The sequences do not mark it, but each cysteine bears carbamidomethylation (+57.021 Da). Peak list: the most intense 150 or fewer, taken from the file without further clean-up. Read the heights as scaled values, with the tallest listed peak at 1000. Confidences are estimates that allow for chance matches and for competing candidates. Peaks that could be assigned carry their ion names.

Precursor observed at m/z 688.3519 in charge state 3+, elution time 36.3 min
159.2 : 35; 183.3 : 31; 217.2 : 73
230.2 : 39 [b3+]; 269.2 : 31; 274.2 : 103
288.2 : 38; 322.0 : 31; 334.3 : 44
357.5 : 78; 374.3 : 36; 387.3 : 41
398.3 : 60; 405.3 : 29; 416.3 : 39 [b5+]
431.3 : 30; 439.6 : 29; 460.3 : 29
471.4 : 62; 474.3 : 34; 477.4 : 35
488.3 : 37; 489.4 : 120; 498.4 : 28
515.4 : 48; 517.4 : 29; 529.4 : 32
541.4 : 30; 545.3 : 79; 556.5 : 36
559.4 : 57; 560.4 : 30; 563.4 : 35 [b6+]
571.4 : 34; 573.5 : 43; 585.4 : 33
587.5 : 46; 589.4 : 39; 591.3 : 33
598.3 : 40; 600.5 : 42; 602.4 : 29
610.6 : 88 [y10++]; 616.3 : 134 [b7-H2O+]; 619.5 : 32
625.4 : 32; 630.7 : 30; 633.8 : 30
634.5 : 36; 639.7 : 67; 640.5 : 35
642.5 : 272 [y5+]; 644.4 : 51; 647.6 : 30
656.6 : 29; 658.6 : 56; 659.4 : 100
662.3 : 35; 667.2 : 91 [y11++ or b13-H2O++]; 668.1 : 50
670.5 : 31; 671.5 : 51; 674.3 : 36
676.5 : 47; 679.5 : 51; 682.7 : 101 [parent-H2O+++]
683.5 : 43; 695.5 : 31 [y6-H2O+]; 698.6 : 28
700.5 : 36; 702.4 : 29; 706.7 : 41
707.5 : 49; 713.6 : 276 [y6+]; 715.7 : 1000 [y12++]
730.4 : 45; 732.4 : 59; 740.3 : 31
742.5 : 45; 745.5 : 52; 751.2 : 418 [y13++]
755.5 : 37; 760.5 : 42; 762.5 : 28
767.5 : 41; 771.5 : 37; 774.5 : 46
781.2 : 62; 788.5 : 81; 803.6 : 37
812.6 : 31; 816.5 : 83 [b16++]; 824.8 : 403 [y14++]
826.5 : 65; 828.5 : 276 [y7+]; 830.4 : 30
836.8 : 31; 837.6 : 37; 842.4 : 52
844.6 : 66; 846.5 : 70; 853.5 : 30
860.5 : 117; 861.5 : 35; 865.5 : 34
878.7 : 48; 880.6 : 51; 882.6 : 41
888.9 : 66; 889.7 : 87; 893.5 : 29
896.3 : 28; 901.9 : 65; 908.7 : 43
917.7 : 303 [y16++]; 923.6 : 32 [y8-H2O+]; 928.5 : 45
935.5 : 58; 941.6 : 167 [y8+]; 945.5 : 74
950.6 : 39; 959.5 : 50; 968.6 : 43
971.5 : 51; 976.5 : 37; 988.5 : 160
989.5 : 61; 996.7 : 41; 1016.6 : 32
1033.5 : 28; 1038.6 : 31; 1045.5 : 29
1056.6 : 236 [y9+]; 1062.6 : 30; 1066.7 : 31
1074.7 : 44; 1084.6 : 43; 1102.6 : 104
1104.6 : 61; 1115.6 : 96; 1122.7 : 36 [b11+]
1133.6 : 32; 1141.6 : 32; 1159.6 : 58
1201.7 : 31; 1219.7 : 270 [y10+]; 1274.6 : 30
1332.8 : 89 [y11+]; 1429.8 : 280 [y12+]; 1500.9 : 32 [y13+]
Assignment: AGTGEFAPLYDLDAPLREK, very high, 99%
Mods: none; Formula: C93H143N23O30; Theoretical neutral mass: 2062.0371 Da; Matched intensity: 45%; Bond coverage: 12 of 18; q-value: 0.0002; Neutral mass: 2062.034 Da; Residues the ladder does not order: A1-T3, G4-E5, P15-L16, R17-K19

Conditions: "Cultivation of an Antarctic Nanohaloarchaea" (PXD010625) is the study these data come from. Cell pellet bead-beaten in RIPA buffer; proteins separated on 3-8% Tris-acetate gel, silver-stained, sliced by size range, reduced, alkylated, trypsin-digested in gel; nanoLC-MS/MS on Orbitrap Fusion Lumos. Sample conditions: run type: fraction series; organism: Candidatus Nanohaloarchaeum antarcticus with Halorubrum lacusprofundi (enrichment co-culture); material: cells (whole cell protein extract); extract: SDS-PAGE gel slice, in-gel trypsin digest; fraction: gel slice 52-95 kDa. Digested with trypsin. The instrument used was Orbitrap Fusion Lumos. Fragment masses are of low resolution, good to about 0.5 m/z.